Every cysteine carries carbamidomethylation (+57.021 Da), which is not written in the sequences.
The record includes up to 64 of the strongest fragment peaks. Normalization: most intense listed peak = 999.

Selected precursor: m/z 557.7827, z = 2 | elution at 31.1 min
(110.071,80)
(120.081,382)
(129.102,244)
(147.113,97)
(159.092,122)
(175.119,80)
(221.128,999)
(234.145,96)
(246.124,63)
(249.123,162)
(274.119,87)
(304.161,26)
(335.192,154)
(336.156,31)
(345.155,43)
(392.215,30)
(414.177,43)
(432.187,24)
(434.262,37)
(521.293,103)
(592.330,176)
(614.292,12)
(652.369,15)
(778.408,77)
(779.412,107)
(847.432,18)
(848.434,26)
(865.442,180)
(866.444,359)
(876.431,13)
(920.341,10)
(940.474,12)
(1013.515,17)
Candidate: TFSWASVTSK picked at isotope +1 (0.90) or TFSHSAHLSK (0.05)
More than one peptide fits the precursor and some of the fragments.
Theoretical neutral mass: 1112.5502 Da | Explained intensity: 91% | Cleavages seen: 8 of 9 | Observed mass: 1113.551 Da (M+1 peak)
What each peak is for the first candidate: 120.081: immonium F, 129.102: y1-18, 147.113: y1, 159.092: immonium W, 221.128: a2, 234.145: y2, 246.124: internal SW-28, 249.123: b2, 274.119: internal SW, 335.192: y3, 336.156: b3, 345.155: internal SWA, 432.187: internal SWAS, 434.262: y4, 521.293: y5, 592.330: y6, 778.408: y7, 779.412: y7 isotope, 847.432: y8-18, 848.434: y8-18 isotope, 865.442: y8, 866.444: y8 isotope

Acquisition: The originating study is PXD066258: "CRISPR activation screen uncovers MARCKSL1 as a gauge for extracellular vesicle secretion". Taxon: Homo sapiens. Enzyme: trypsin. Fragmentation method: HCD.